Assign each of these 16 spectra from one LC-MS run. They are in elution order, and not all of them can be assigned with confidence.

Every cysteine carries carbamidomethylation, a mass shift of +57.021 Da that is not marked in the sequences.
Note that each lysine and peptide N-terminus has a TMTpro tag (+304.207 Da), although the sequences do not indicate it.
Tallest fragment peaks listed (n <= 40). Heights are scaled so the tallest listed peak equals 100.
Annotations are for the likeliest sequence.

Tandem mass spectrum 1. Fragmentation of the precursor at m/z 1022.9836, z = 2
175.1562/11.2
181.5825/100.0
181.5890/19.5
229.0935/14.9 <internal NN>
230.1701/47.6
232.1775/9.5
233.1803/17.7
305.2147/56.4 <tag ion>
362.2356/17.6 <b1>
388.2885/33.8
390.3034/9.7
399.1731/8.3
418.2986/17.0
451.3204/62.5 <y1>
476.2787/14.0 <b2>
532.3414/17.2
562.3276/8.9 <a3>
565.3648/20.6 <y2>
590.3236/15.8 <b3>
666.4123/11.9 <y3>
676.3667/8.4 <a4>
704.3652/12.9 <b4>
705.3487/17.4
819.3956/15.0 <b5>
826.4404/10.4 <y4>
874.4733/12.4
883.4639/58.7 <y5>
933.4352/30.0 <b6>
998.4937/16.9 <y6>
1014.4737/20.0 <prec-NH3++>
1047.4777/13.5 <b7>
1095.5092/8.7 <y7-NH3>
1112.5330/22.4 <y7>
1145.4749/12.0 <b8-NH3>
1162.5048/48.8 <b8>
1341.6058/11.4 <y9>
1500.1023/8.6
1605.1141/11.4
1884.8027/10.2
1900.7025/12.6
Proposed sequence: GNNNN(+0.98)NNDGCTNK - likely, 80%; alternatively GNNNNN(+0.98)NDGCTNK - long shot, 10%; alternatively GNNN(+0.98)NNNDGCTNK - long shot, 10%
The fragments leave the site open.

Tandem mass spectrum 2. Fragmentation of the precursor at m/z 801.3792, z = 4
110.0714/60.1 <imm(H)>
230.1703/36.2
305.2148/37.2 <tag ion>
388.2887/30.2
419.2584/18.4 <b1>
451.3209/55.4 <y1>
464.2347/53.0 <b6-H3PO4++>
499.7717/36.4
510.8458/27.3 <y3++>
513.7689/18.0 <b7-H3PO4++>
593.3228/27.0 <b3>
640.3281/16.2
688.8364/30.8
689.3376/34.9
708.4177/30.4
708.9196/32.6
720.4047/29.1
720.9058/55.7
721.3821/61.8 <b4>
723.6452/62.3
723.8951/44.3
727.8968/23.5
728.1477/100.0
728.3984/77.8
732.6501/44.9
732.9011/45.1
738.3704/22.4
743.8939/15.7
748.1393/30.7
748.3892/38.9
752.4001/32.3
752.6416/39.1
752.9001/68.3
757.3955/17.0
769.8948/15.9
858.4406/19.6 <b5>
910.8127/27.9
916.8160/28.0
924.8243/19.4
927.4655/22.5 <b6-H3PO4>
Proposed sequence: NSSQHS(+79.97)VGS(+79.97)HS(+79.97)VSSQEHKK - long shot, 20%; alternatively NSSQHS(+79.97)VGSHS(+79.97)VS(+79.97)SQEHKK - long shot, 15%; alternatively NSSQHS(+79.97)VGSHS(+79.97)VSS(+79.97)QEHKK - long shot, 15%; alternatively NSSQHS(+79.97)VGSHSVS(+79.97)S(+79.97)QEHKK - long shot, 10%; alternatively anything else - toss-up, 40%
The fragments leave the site open.

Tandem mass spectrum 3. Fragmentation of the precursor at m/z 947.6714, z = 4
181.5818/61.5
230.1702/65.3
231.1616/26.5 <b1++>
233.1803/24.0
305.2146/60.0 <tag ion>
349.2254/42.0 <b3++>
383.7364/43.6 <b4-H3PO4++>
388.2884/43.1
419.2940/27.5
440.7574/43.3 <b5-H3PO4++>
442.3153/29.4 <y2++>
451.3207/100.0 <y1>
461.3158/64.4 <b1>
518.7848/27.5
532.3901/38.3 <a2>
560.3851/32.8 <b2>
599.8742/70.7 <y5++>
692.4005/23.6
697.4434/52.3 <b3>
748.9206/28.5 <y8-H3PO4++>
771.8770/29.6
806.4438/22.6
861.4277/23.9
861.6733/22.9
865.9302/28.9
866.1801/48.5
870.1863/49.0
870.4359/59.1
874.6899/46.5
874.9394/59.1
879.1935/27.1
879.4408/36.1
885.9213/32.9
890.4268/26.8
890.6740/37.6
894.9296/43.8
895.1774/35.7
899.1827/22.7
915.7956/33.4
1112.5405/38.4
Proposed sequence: RVHS(+79.97)NSS(+79.97)NYNNNNNNNS(+79.97)DSNNKK - long shot, 15%; alternatively RVHS(+79.97)NSSNY(+79.97)NNNNNNNS(+79.97)DSNNKK - long shot, 15%; alternatively RVHS(+79.97)NSS(+79.97)NY(+79.97)NNNNNNNSDSNNKK - long shot, 10%; alternatively RVHS(+79.97)NS(+79.97)SNYNNNNNNNS(+79.97)DSNNKK - long shot, 10%; alternatively anything else - toss-up, 50%
The fragments leave the site open.

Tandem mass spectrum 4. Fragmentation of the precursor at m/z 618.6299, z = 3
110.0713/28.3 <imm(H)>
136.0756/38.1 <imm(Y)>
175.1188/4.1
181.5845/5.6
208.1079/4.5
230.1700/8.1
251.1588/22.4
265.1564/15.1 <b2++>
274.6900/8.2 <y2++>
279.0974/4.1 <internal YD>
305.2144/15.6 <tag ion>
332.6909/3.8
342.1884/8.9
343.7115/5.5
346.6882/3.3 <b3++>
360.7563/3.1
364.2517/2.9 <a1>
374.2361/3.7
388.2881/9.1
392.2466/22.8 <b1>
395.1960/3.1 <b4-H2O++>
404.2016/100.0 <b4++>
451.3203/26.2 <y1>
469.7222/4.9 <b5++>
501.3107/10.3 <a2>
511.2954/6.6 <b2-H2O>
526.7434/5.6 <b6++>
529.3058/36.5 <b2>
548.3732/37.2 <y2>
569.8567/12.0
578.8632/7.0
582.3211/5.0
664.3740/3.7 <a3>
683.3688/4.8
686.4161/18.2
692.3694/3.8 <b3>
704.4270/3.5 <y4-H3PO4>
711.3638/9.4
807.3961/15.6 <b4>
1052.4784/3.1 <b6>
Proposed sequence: SHYDMNSS(+79.97)PK - likely, 80%; alternatively SHYDMNS(+79.97)SPK - long shot, 15%
The fragments leave the site open.

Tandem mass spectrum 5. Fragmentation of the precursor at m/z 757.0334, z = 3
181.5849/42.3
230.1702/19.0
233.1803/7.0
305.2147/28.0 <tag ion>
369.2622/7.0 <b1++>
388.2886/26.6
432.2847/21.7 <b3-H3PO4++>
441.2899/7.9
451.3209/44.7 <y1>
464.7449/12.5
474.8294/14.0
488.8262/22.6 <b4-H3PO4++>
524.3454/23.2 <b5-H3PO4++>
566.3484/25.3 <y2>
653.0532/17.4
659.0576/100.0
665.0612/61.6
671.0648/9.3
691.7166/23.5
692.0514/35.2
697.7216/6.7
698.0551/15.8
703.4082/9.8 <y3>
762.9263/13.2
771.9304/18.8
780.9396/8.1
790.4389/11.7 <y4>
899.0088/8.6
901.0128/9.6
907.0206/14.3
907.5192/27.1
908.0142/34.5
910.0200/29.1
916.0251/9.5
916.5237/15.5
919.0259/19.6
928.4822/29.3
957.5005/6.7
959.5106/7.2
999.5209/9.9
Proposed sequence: KGS(+79.97)IAS(+79.97)S(+79.97)SHDK - very likely, 90%; alternatively KGS(+79.97)IASS(+79.97)S(+79.97)HDK - long shot, 5%
The fragments leave the site open.
Molecular formula: C69[13C]21H155N18[15N]6O36P3
Residues the ladder does not order: G2-S7

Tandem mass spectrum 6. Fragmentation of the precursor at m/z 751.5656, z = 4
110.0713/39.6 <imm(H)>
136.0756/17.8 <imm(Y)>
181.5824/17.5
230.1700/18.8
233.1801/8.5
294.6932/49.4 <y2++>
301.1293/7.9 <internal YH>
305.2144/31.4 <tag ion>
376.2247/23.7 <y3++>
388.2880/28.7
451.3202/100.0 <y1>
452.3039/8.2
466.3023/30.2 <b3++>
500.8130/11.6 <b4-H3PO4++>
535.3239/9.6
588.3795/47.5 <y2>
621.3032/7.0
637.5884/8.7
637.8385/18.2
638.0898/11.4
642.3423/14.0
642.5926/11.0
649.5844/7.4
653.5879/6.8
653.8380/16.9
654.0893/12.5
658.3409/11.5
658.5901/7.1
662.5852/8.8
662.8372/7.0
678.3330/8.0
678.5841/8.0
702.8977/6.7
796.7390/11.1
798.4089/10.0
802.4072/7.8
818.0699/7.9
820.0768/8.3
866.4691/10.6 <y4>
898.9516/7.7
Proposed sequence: GKHS(+79.97)S(+79.97)S(+79.97)NNS(+79.97)YM(+15.99)DYHK - toss-up, 40%; alternatively GKHS(+79.97)SS(+79.97)NNS(+79.97)Y(+79.97)M(+15.99)DYHK - long shot, 15%; alternatively GKHS(+79.97)S(+79.97)SNNS(+79.97)Y(+79.97)M(+15.99)DYHK - long shot, 15%; alternatively GKHS(+79.97)S(+79.97)S(+79.97)NNSY(+79.97)M(+15.99)DYHK - long shot, 15%; alternatively anything else - long shot, 15%
The fragments leave the site open.

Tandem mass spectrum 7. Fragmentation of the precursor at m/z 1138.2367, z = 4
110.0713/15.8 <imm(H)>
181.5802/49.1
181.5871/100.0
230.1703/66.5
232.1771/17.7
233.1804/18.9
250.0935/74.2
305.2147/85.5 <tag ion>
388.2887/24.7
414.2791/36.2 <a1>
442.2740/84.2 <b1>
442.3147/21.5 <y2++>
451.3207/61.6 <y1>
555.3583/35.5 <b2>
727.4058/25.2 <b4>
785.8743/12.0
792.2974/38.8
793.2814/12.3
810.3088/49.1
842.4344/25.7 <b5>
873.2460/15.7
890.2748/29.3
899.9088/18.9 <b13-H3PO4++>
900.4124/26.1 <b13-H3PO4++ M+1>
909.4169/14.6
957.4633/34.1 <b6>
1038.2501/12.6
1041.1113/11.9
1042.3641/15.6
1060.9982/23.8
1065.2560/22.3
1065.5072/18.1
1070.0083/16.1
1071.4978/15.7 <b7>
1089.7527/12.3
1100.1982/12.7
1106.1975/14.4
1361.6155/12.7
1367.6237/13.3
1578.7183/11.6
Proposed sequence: HIGDDDNVCRT(+79.97)NDAICS(+79.97)NES(+79.97)YNNNNDDKK - toss-up, 45%; alternatively HIGDDDNVCRT(+79.97)NDAICS(+79.97)NESY(+79.97)NNNNDDKK - long shot, 20%; alternatively HIGDDDNVCRT(+79.97)NDAICSNES(+79.97)Y(+79.97)NNNNDDKK - long shot, 15%; alternatively anything else - long shot, 20%
The fragments leave the site open.

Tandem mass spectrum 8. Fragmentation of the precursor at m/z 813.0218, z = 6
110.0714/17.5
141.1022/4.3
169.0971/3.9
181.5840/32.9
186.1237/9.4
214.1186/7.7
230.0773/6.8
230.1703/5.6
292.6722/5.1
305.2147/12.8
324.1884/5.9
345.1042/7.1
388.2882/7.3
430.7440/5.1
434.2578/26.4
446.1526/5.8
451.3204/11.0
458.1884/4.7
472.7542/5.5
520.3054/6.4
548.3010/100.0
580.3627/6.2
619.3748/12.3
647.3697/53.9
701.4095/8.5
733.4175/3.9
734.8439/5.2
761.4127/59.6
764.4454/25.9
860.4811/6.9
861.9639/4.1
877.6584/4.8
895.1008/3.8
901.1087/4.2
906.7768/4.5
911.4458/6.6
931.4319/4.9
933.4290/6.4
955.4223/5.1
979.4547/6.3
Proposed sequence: not identified

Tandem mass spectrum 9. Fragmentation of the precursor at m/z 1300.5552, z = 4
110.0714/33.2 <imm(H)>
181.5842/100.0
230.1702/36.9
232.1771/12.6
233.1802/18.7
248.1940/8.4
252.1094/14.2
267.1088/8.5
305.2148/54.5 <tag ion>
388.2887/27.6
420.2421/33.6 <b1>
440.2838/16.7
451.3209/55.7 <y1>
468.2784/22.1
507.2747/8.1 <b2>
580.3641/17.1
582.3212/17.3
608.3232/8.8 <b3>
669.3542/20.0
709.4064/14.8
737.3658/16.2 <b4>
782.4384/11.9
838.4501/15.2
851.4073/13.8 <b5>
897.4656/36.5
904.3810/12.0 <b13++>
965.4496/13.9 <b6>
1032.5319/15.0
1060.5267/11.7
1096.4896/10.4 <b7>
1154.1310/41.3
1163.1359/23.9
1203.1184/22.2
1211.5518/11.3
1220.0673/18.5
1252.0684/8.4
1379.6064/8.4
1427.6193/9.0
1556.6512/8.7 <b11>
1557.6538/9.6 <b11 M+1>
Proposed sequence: DSTENNMN(+0.98)TDEHNY(+79.97)YNNGNIS(+79.97)SNDLENNIQTNNRNNNK isolated at M+1 - long shot, 20%; alternatively DSTENNMNTDEHNY(+79.97)YNN(+0.98)GNIS(+79.97)SNDLENNIQTNNRNNNK isolated at M+1 - long shot, 10%; alternatively DSTENNMNTDEHN(+0.98)Y(+79.97)YNNGNIS(+79.97)SNDLENNIQTNNRNNNK isolated at M+1 - long shot, 5%; alternatively DSTENNMNTDEHNY(+79.97)YNNGNIS(+79.97)SNDLENNIQTNNRNNN(+0.98)K isolated at M+1 - long shot, 5%; alternatively anything else - toss-up, 60%

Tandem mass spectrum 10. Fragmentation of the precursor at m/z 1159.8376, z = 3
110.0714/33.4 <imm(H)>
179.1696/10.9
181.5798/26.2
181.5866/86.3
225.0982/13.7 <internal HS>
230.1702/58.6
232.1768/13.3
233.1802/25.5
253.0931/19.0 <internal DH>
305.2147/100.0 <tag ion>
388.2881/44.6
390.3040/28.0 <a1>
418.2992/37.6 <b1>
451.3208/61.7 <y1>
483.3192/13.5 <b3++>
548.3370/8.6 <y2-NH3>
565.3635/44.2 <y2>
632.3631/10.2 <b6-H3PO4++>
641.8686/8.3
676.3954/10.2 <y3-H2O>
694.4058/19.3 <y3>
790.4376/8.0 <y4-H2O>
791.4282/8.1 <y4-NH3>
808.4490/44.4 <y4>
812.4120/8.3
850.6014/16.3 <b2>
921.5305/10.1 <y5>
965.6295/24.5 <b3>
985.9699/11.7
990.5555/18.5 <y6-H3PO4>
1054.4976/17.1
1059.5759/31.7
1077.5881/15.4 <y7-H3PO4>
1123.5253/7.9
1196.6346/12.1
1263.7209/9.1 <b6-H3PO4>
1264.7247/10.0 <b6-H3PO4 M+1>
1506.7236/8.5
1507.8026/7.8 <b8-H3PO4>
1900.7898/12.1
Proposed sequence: IKDS(+79.97)NDEDDS(+79.97)YDHSS(+79.97)INENK - toss-up, 60%; alternatively IKDS(+79.97)NDEDDSY(+79.97)DHSS(+79.97)INENK - long shot, 30%
The fragments leave the site open.

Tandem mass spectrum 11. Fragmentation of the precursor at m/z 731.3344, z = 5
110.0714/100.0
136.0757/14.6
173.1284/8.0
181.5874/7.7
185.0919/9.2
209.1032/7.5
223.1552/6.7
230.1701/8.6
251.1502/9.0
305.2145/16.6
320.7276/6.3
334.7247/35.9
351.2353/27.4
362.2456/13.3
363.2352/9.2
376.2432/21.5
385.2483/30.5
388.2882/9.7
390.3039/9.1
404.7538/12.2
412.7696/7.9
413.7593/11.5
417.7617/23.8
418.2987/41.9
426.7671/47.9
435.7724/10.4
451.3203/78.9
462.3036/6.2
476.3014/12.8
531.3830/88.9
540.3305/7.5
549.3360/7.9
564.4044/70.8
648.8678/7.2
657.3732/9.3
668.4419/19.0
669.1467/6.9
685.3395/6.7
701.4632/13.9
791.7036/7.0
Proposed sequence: none found

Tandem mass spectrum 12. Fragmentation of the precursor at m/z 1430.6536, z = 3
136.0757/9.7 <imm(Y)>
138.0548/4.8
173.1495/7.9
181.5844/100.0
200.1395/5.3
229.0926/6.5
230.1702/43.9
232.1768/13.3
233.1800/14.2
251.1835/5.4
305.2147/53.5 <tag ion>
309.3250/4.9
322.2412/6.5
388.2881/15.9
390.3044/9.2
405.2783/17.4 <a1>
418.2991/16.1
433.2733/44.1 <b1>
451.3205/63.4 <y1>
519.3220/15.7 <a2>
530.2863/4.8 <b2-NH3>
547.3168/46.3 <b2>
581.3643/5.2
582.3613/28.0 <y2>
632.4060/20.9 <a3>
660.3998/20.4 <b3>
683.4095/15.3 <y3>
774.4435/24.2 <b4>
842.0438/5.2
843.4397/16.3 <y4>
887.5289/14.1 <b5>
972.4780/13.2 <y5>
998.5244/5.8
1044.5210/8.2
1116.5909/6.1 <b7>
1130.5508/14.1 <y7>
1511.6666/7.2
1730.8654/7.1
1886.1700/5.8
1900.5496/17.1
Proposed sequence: QNINLNDDNTKDDASNYNY(+79.97)EESAECTMK isolated at M+1 - long shot, 30%; alternatively QNINLNDDNTKDDAS(+79.97)NYNYEESAECTMK isolated at M+1 - long shot, 25%; alternatively QNINLNDDNTKDDASNY(+79.97)NYEESAECTMK isolated at M+1 - long shot, 20%; alternatively QNINLNDDNT(+79.97)KDDASNYNYEESAECTMK isolated at M+1 - long shot, 10%; alternatively anything else - long shot, 15%
The fragments leave the site open.

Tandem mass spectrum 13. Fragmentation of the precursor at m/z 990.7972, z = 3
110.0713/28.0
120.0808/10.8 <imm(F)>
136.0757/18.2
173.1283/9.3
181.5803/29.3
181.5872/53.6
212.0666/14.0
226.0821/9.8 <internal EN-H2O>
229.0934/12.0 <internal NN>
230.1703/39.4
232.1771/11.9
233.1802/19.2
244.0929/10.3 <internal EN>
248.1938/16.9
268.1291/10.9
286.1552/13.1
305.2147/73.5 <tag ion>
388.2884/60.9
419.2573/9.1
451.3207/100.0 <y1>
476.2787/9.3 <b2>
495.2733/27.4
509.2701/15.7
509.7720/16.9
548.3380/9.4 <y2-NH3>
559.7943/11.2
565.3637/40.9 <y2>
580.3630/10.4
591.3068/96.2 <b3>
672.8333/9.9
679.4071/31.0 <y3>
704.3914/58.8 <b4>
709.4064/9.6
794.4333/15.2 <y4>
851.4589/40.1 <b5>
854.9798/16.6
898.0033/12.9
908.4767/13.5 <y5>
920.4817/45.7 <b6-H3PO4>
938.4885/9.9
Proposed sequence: GNDLFS(+79.97)PTSSSIENNNNDNNK isolated at M+1 - very likely, 85%; alternatively GNDLFSPT(+79.97)SSSIENNNNDNNK isolated at M+1 - long shot, 5%
The fragments leave the site open.
Molecular formula: C107[13C]14H192N31[15N]4O49P
Residues the ladder does not order: G1-N2, S6-N16

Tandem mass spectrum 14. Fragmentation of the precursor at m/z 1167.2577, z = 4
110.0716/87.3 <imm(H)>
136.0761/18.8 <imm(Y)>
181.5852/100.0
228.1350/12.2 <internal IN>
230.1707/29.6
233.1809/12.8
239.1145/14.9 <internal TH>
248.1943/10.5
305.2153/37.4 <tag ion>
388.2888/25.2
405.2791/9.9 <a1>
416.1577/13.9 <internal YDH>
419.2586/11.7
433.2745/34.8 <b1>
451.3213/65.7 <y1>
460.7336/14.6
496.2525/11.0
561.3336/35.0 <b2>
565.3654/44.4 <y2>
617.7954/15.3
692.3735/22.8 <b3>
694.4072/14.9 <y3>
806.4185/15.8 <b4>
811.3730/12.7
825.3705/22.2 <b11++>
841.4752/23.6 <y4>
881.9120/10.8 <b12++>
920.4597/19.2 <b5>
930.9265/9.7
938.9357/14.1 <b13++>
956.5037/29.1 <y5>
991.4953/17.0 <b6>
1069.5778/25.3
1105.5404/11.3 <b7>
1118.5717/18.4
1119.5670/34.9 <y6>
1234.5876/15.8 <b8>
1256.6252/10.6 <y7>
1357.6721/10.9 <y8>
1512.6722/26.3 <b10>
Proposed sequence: QQMNNANEYDHININYDS(+79.97)NDECLETHYDFENK - likely, 75%; alternatively QQMNNANEYDHININY(+79.97)DSNDECLETHYDFENK - long shot, 25%
The fragments leave the site open.

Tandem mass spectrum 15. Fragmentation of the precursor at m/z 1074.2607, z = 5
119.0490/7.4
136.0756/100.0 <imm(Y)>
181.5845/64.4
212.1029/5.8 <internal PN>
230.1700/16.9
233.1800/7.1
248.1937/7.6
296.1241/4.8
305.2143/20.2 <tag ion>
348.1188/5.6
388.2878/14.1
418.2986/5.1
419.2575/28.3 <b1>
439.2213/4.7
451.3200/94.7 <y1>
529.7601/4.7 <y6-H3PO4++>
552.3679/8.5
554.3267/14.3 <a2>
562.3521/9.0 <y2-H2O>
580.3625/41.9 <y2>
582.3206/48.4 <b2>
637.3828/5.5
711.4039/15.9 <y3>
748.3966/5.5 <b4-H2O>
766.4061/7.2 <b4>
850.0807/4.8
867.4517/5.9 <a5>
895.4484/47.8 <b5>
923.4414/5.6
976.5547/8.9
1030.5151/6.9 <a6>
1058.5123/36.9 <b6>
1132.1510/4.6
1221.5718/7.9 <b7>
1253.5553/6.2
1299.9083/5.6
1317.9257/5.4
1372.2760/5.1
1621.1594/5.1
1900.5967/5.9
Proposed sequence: NYPSEYYPNMDNT(+79.97)PDRHDAYDGYRGDLYLNSQYS(+79.97)DMEK isolated at M+2 - long shot, 20%; alternatively NYPSEYYPNMDNT(+79.97)PDRHDAYDGYRGDLYLNS(+79.97)QYSDMEK isolated at M+2 - long shot, 15%; alternatively NYPSEYYPNMDNTPDRHDAYDGYRGDLYLNS(+79.97)QYS(+79.97)DMEK isolated at M+2 - long shot, 10%; alternatively NYPSEYYPNMDNT(+79.97)PDRHDAYDGYRGDLYLNSQY(+79.97)SDMEK isolated at M+2 - long shot, 5%; alternatively anything else - toss-up, 50%
The fragments leave the site open.

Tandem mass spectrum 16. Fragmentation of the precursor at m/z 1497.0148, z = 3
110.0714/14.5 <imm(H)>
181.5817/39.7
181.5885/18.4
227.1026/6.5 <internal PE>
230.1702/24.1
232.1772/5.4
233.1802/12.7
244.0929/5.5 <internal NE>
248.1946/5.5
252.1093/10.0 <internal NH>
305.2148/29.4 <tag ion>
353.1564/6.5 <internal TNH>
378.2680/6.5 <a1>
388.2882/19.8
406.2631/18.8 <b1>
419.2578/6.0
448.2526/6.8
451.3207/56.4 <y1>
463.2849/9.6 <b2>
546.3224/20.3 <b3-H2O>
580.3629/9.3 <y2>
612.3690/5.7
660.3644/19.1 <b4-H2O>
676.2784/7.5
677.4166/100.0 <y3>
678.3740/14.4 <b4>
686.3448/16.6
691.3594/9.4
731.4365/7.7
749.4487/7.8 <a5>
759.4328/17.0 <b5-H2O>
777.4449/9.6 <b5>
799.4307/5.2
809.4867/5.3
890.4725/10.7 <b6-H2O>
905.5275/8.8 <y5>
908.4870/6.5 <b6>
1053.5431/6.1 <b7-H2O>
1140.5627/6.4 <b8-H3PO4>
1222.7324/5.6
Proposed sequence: TGTNVMYS(+79.97)NGQNLLGDTNHNEENFNGNFDIDPEK isolated at M+2 - toss-up, 40%; alternatively TGT(+79.97)NVMYSNGQNLLGDTNHNEENFNGNFDIDPEK isolated at M+2 - long shot, 15%; alternatively TGTNVMY(+79.97)SN(+0.98)GQNLLGDTNHNEENFNGNFDIDPEK isolated at M+1 - long shot, 10%; alternatively TGTNVMY(+79.97)SNGQNLLGDTNHNEENFN(+0.98)GNFDIDPEK isolated at M+1 - long shot, 5%; alternatively anything else - long shot, 30%

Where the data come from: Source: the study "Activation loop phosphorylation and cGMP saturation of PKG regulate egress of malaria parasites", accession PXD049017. Organism: Plasmodium falciparum 3D7. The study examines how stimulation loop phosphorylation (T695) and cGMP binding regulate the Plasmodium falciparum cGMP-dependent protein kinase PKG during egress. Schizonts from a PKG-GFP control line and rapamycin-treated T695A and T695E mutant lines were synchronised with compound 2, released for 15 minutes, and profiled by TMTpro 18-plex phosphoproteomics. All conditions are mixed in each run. Sample conditions: strain: 3D7; material: schizonts; treatment: compound 2 for 2 h then washout for 15 min; extract: phosphopeptides (SMOAC TiO2 and Fe-NTA), high pH reversed-phase fraction; tmt mix: PKG-GFP control, pkg T695A and pkg T695E lines (rapamycin treated), 3 biological x 2 technical replicates; fraction: 4. For digestion, trypsin was used. Fragmentation was carried out by HCD, with Orbitrap Eclipse as the instrument.